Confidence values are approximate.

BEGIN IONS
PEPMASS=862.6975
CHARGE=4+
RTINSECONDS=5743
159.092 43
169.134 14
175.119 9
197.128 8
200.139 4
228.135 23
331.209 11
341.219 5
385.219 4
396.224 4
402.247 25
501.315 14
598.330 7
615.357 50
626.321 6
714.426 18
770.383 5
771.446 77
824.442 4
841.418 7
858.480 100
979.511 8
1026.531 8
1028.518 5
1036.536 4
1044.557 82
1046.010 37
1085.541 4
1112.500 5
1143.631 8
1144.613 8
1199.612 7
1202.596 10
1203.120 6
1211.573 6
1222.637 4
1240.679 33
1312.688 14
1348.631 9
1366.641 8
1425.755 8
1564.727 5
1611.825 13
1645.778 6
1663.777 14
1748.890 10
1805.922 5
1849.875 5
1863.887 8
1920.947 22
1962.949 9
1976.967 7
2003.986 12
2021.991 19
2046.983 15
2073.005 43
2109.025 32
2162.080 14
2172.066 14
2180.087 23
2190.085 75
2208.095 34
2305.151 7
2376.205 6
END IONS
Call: LNLSVESVHGYIIGEHGDTSVPVWSGVNVAGVR
Probability correct: 0.99
Also possible: none
PTMs: none; Elemental formula: C153H239N43O48; Calculated mass: 3446.7583 Da; Precursor error: +0.8 ppm; Cleavages seen: 22 of 32; Neutral mass: 3446.761 Da; Stretches of unproven order: L1-N2, S4-G10, I13-E15, G31-V32
Peaks accounted for: 159.092: imm. W; 169.134: internal VP-CO; 175.119: y1; 197.128: internal VP; 200.139: a2; 228.135: b2; 331.209: y3; 341.219: b3; 385.219: y4-NH3; 402.247: y4; 501.315: y5; 598.330: y6-NH3; 615.357: y6; 714.426: y7; 771.446: y8; 858.480: y9; 1036.536: b10; 1044.557: y10; 1046.010: b20-H2O 2+; 1143.631: y11; 1199.612: b11; 1240.679: y12; 1312.688: b12; 1611.825: b15; 1748.890: b16; 1805.922: b17; 1920.947: b18; 2003.986: b19-H2O; 2021.991: b19; 2109.025: b20; 2180.087: a21; 2190.085: b21-H2O; 2208.095: b21; 2305.151: b22

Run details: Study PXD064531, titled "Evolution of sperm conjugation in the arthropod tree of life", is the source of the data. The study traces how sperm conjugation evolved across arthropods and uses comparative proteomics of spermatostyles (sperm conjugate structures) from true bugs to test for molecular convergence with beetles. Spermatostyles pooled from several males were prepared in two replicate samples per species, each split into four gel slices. The sample: organism: Cuerna striata; material: spermatostyles (pooled from several males); extract: SDS-PAGE gel slice, in-gel tryptic digest; fraction: gel slice 3. The enzyme used for digestion was trypsin. Acquired on Orbitrap Fusion Lumos.